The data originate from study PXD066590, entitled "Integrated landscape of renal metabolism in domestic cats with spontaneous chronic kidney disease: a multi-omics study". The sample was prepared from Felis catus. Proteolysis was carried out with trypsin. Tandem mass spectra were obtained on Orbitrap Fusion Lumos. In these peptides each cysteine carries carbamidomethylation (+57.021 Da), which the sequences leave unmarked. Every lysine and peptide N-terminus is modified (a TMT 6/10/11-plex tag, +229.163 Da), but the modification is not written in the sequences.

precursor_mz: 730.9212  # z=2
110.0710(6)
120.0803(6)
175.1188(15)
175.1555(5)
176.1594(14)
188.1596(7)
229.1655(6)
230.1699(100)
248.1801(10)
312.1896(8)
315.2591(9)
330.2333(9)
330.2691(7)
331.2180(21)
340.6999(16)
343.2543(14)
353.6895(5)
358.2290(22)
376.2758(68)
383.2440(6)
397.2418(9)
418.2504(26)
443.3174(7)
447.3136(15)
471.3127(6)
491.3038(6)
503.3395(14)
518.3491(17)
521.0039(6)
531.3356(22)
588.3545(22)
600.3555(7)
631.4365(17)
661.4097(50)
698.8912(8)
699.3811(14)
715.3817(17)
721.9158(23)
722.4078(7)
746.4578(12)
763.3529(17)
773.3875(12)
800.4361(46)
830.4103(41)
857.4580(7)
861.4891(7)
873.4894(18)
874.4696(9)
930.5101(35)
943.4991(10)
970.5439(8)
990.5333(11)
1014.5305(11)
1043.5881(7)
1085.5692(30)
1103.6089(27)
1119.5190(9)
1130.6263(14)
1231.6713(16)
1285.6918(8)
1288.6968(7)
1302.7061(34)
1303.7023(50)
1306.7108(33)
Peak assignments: 230.17 -> whole tag, 376.28 -> y1, 830.41 -> b5, 1085.57 -> b8, 1103.61 -> y8, 721.92 -> parent-18^2, 358.23 -> b1, 631.44 -> y4, 518.35 -> y3, 715.38 -> b4, 447.31 -> y2, 746.46 -> y5, 990.53 -> y7, 1014.53 -> b7, 943.50 -> b6, 330.23 -> a1, 861.49 -> y6, 722.41 -> parent-17^2, 443.32 -> a2, 600.36 -> b3, 471.31 -> b2
ID: QLEDDIAAK - 0.99
Chemical formula: C58[13C]8H111N13[15N]2O21
Calculated monoisotopic mass: 1459.8288 Da
Backbone bonds with an ion: 8 of 8
Organism: Felis catus
Neutral mass: 1459.828 Da